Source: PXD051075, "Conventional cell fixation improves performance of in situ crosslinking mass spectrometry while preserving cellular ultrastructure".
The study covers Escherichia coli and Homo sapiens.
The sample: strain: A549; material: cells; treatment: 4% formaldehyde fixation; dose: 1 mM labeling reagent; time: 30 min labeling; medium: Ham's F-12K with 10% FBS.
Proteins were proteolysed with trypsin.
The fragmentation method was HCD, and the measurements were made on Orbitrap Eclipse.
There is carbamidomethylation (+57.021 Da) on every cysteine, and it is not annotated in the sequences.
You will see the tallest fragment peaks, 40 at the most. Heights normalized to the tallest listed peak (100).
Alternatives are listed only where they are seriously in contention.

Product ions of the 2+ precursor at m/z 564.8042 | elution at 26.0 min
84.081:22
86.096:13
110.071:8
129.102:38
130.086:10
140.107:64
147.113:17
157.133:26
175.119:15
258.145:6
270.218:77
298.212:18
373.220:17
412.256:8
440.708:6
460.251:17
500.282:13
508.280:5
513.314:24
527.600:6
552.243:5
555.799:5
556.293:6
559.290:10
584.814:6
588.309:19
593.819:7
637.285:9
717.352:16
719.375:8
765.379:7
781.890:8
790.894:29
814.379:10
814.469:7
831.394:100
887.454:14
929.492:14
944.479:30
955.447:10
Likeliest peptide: K(prop)LNEQSPTR, probability 0.90
Elemental formula: C47H81N15O17 | Mass error: +0.3 ppm | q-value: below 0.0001 | From protein: Vesicle-trafficking protein SEC22b (SEC22B, O75396) | Position in protein: 43-51 | Taxon: Homo sapiens | Observed mass: 1127.594 Da | Residues the ladder does not order: P7-T8
Ion assignments:
84.081:22 "unknown"
86.096:13 "immonium L/I"
110.071:8 "unknown"
129.102:38 "unknown"
130.086:10 "unknown"
140.107:64 "unknown"
147.113:17 "unknown"
157.133:26 "a1"
175.119:15 "y1"
258.145:6 "unknown"
270.218:77 "a2"
298.212:18 "b2"
373.220:17 "y3"
412.256:8 "b3"
440.708:6 "unknown"
460.251:17 "y4"
500.282:13 "unknown"
508.280:5 "unknown"
513.314:24 "unknown"
527.600:6 "unknown"
552.243:5 "unknown"
555.799:5 "parent-H2O^2"
556.293:6 "parent-NH3^2"
559.290:10 "unknown"
584.814:6 "unknown"
588.309:19 "y5"
593.819:7 "unknown"
637.285:9 "unknown"
717.352:16 "y6"
719.375:8 "unknown"
765.379:7 "unknown"
781.890:8 "unknown"
790.894:29 "unknown"
814.379:10 "unknown"
814.469:7 "unknown"
831.394:100 "y7"
887.454:14 "unknown"
929.492:14 "unknown"
944.479:30 "y8"
955.447:10 "unknown"